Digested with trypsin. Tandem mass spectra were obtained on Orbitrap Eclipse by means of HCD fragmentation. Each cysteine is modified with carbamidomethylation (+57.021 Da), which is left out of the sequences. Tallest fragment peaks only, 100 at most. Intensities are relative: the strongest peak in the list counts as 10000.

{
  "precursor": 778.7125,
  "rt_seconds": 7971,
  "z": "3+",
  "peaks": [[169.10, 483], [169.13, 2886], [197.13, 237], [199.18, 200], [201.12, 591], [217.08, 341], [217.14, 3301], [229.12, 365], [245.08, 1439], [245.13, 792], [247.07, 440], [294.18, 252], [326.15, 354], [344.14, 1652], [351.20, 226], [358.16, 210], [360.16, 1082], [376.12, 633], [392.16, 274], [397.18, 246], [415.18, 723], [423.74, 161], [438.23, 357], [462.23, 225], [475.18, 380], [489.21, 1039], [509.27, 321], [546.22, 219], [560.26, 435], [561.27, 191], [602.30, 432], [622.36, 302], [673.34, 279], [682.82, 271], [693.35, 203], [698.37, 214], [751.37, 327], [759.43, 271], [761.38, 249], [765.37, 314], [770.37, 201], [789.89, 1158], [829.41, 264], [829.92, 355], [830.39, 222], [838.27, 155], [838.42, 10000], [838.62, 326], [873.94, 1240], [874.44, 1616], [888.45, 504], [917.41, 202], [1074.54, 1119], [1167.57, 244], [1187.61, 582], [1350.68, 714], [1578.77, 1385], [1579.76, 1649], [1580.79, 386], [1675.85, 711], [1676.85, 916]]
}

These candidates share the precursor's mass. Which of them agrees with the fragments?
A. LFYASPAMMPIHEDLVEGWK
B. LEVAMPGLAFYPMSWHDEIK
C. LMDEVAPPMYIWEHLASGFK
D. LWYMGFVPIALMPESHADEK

Pick C, LMDEVAPPMYIWEHLASGFK.

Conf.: very high, 99%
Ion assignments: int. AP at 169.10, int. EV-CO at 201.12, int. DE-CO at 217.08, a2 at 217.14, int. EV at 229.12, int. DE at 245.08, b2 at 245.13, int. MD at 247.07, y2 at 294.18, int. DEV at 344.14, y3 at 351.20, b3 at 360.16, int. MDE at 376.12, int. PMY at 392.16, int. DEVA at 415.18, y4 at 438.23, b4 at 489.21, y5 at 509.27, y6 at 622.36, y7 at 759.43, y13^2 at 789.89, y14-H2O^2 at 829.41, y14-NH3^2 at 829.92, y14^2 at 838.42, y15^2 at 873.94, y15^2 iso1 at 874.44, y8 at 888.45, y9 at 1074.54, parent^2 at 1167.57, y10 at 1187.61, y11 at 1350.68, y13 at 1578.77, y13 iso1 at 1579.76, y14 at 1675.85, y14 iso1 at 1676.85